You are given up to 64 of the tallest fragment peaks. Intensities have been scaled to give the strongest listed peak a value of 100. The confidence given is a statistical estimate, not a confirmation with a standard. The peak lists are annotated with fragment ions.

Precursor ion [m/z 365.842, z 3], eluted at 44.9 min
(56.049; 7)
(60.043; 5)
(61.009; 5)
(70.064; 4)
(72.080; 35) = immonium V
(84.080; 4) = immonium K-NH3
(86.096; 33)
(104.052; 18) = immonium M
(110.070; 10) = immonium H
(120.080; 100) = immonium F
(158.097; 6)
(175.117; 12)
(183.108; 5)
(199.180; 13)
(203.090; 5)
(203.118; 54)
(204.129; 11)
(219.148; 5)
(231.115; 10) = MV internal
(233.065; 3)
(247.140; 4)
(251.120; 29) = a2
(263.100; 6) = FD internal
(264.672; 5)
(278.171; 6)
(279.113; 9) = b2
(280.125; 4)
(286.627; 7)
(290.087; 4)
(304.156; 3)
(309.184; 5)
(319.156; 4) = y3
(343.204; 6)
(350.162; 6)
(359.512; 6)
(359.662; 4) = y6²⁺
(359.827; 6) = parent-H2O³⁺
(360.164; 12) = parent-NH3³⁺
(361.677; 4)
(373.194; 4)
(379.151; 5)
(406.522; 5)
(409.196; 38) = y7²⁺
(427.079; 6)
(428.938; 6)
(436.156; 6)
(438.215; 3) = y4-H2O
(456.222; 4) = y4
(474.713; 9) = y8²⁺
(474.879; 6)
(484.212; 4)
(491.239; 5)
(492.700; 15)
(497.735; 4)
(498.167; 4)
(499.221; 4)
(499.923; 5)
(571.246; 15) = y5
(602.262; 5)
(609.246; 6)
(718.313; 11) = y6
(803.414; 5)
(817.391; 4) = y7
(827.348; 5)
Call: FMVFDHDGK
Est. probability: 90%
Theoretical neutral mass: 1094.4855 Da; Share of listed intensity explained: 50%; Species: Haloferax mediterranei; Precursor neutral mass: 1094.504 Da; Order taken from the database: D7-K9

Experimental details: Species: Haloferax mediterranei ATCC 33500. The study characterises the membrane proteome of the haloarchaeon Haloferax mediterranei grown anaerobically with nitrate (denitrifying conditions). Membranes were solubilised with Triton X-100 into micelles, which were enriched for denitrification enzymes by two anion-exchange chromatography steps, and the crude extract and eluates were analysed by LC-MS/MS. Conditions of this sample: strain: R-4 (ATCC 33500); material: membrane fraction (detergent micelles); genotype: wild type; treatment: anaerobic with 50 mM nitrate (denitrifying); time: 6 days anaerobic incubation; medium: 20% salt water with 0.5% yeast extract; extract: Triton X-100 solubilised membrane proteins; method: reversed-phase peptide LC, positive ESI QTOF, Auto MS/MS. Proteolytic enzyme: trypsin. Fragmented by CID.